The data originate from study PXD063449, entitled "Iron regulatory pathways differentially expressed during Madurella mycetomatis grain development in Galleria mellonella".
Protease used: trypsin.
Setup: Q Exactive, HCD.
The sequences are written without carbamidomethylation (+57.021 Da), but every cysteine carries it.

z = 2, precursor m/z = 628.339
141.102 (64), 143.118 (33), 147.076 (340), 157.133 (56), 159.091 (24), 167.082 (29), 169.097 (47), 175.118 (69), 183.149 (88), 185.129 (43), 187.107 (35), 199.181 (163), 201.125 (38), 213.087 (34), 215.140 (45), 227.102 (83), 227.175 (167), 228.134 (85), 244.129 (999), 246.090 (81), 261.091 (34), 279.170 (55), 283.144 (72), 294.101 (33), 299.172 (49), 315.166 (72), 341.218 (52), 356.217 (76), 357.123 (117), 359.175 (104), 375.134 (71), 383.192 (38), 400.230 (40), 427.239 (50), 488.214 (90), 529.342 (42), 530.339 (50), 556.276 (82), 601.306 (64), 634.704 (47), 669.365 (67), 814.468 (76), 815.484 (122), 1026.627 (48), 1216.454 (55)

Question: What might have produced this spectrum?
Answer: LLEMNLINAPQ
Probability: 0.99

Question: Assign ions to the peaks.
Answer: 244.129 is y(2); 147.076 is y(1); 227.175 is b(2); 199.181 is a(2); 357.123 is int. EMN-H2O; 359.175 is int. MNL; 488.214 is int. LEMN; 228.134 is int. NL; 227.102 is y(2)-NH3; 246.090 is int. MN; 356.217 is b(3); 315.166 is y(3); 375.134 is int. EMN; 141.102 is int. AP-CO; 601.306 is b(5); 341.218 is int. NLI; 299.172 is int. INA; 169.097 is int. AP; 261.091 is int. EM

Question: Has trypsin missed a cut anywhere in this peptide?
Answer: Zero.

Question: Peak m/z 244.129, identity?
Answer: m/z 244.129 is labelled y(2), which refers to the last 2 residues (PQ), charge 1+.

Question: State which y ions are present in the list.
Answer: y1, y2 and y3.

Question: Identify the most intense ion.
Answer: The ion y(2) accounts for m/z 244.129: the last 2 residues (PQ), charge 1+.